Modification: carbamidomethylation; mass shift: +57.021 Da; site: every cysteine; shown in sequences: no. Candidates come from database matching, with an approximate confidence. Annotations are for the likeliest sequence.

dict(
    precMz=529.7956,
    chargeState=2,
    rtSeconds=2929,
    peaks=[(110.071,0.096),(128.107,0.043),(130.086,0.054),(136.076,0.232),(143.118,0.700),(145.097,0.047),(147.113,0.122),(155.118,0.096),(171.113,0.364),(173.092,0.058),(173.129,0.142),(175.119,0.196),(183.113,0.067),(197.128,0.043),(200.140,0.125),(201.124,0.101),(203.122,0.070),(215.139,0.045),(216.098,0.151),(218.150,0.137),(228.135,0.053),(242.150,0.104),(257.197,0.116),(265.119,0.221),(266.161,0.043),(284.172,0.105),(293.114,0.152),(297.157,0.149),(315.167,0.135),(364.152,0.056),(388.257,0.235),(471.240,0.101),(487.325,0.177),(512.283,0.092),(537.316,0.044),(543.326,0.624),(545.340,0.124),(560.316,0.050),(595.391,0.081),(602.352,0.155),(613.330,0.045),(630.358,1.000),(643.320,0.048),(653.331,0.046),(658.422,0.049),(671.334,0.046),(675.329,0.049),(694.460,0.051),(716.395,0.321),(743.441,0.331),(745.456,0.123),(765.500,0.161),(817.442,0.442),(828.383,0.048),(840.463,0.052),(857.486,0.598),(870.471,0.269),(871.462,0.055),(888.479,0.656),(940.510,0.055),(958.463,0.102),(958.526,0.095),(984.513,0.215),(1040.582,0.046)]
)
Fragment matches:
147.113,y1
218.150,y2
388.257,y4
487.325,y5
602.352,y6
716.395,y7
817.442,y8
888.479,y9
171.113,b2
242.150,b3
671.334,b7
130.086,y1-17
200.140,y2-18
201.124,y2-17
870.471,y9-18
653.331,b7-18
143.118,a2
Peptide candidates:
  GIATNDVGIAK [0.99]
Molecular formula: C45H79N13O16 | Precursor mass error: -0.1 ppm | Explained intensity: 38% | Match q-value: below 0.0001 | Observed mass: 1057.577 Da | Order not shown by the fragments: G1-I2, G8-I9
Apparently also in the isolation window: YEAVVVIHK/2 at m/z 529.31, with y2 284.172, b2 293.114, b3 364.152, y5 595.391, y6 694.460, y7 765.500

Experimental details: Conditions of this sample: organism: Cuerna striata; material: spermatostyles (pooled from several males); extract: SDS-PAGE gel slice, in-gel tryptic digest; fraction: gel slice 2. For digestion, trypsin was used. These spectra were measured on Orbitrap Fusion Lumos.